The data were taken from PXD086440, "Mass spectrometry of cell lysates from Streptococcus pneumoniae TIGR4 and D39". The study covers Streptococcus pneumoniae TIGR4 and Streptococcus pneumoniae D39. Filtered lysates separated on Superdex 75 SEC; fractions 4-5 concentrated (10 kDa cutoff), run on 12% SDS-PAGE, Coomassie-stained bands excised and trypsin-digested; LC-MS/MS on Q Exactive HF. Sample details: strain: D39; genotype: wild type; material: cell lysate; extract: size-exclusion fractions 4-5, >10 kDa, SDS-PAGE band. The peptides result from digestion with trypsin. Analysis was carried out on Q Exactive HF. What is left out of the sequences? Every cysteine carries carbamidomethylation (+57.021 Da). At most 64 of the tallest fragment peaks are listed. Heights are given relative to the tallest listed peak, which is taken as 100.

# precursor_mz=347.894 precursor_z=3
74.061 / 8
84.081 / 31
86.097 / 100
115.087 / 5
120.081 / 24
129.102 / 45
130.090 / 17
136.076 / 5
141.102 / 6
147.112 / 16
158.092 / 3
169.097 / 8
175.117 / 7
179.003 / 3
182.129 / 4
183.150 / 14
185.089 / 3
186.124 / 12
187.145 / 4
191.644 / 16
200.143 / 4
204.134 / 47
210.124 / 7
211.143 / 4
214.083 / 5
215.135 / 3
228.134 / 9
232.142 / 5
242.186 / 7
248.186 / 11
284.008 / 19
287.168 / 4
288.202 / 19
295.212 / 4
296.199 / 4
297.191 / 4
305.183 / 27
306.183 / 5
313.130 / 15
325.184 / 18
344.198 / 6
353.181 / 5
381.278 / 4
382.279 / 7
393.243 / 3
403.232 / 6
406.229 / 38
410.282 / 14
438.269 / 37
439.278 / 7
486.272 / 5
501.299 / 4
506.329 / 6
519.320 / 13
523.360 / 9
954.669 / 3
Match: IKAPIITTGK (0.99)
Chemical formula: C48H88N12O13
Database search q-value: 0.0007
Protein: Pyruvate oxidase (spxB, Q54970)
Residues: 231-240
Species: Streptococcus pneumoniae
Observed mass: 1040.660 Da
Order not shown by the fragments: I1-K2, A3-P4
Annotation: 147.112 [y1]; 74.061 [y1(2+)]; 204.134 [y2]; 305.183 [y3]; 406.229 [y4]; 519.320 [y5]; 242.186 [b2]; 410.282 [b4]; 523.360 [b5]; 129.102 [y1-H2O]; 186.124 [y2-H2O]; 287.168 [y3-H2O]; 501.299 [y5-H2O]; 295.212 [b3-H2O]; 296.199 [b3-NH3]; 393.243 [b4-NH3]; 506.329 [b5-NH3]; 439.278 [b9-H2O(2+)]; 382.279 [a4]; 141.102 [int(AP-CO)]; 169.097 [int(AP)]; 183.150 [int(PI-CO)]; 211.143 [int(PI)]; 297.191 [int(KAP)]; 84.081 [imm. K-NH3]; 86.097 [imm. L/I]